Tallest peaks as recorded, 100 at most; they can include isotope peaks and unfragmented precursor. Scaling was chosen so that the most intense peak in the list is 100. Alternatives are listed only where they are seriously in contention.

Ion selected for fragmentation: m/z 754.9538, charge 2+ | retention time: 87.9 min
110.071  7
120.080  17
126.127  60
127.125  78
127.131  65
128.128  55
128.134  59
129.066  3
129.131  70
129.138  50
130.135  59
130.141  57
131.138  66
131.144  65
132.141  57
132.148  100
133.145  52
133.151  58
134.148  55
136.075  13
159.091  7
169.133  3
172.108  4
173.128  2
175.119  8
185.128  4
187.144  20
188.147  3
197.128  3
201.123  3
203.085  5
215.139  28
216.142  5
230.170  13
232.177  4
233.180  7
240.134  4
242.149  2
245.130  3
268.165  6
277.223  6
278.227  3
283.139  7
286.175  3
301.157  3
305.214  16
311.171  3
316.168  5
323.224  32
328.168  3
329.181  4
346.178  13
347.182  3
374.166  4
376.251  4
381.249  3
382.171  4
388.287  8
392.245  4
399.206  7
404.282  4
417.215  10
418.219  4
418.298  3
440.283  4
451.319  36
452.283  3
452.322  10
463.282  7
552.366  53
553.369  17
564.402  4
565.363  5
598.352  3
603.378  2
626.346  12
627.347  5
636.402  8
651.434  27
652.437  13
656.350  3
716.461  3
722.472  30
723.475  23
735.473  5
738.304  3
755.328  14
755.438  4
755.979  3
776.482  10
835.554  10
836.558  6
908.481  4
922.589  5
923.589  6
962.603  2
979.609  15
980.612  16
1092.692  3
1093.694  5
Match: TLMALGSLAVTK(tmtpro)
Confidence: very strong
Formula: C61[13C]7H122N14[15N]2O19S | Calculated monoisotopic mass: 1507.8968 Da | Cleavages seen: 10 of 11 | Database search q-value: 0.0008 | Protein: Transgelin (TAGLN, Q01995) | Organism: Homo sapiens | Precursor neutral mass: 1507.893 Da
Fragment matches:
132.148 reporter
127.125 reporter
129.131 reporter
131.138 reporter
131.144 reporter
127.131 reporter
126.127 reporter
130.135 reporter
128.134 reporter
133.151 reporter
130.141 reporter
132.141 reporter
134.148 reporter
128.128 reporter
552.366 y2
133.145 reporter
129.138 reporter
451.319 y1
722.472 y4
215.139 b2
651.434 y3
723.475 y4 M+1
187.144 a2
553.369 y2 M+1
305.214 whole tag
980.612 y7 M+1
979.609 y7
652.437 y3 M+1
346.178 b3
835.554 y5
452.322 y1 M+1
417.215 b4
399.206 b4-H2O
836.558 y5 M+1
203.085 MA internal
922.589 y6
216.142 b2 M+1
316.168 LMA internal
418.219 b4 M+1
329.181 ALGS internal
185.128 AL internal
245.130 LM internal
328.168 b3-H2O
347.182 b3 M+1
201.123 SL internal
197.128 b2-H2O
188.147 a2 M+1
1092.692 y8
173.128 SL-CO internal
242.149 ALG internal

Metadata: Source organism: Homo sapiens. The proteins underwent trypsin digestion. Acquisition details: instrument Orbitrap Exploris 480, fragmentation HCD.